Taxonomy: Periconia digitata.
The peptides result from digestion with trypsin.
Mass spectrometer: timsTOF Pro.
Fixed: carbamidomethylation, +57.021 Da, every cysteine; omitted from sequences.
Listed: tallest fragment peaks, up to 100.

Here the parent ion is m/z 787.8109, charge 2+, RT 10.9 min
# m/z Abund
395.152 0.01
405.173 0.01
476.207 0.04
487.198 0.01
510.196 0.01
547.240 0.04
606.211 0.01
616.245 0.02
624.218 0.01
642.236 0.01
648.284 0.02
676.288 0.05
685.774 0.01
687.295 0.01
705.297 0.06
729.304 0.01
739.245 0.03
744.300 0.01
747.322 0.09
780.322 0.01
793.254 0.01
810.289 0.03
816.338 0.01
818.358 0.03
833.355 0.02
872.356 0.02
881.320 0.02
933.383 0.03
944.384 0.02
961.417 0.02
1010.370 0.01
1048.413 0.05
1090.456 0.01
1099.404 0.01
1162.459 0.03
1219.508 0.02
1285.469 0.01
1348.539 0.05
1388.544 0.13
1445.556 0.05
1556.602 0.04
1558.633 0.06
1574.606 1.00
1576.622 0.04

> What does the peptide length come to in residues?
Its length is 15 residues.

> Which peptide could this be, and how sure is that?
EGPENDDAAEAADDR (prob. 99%)

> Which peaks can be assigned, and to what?
395.15: b4-H2O, 405.17: y3, 476.21: y4, 547.24: y5, 624.22: b6-H2O, 642.24: b6, 676.29: y6, 685.77: y13-H2O++, 729.30: y7-H2O, 739.25: b7-H2O, 747.32: y7, 810.29: b8-H2O, 818.36: y8, 881.32: b9-H2O, 933.38: y9, 1010.37: b10-H2O, 1048.41: y10, 1099.40: b11, 1162.46: y11, 1285.47: b13, 1388.54: y13, 1445.56: y14, 1574.61: parent

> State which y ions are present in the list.
y3, y4, y5, y6, y7, y8, y9, y10, y11, y13 and y14.

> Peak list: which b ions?
b6, b11 and b13.

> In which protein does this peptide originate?
tRNA-dihydrouridine(47) synthase [NAD(P)(+)] (PDIGIT_LOCUS12860, A0A9W4XYH1), residues 91 to 105.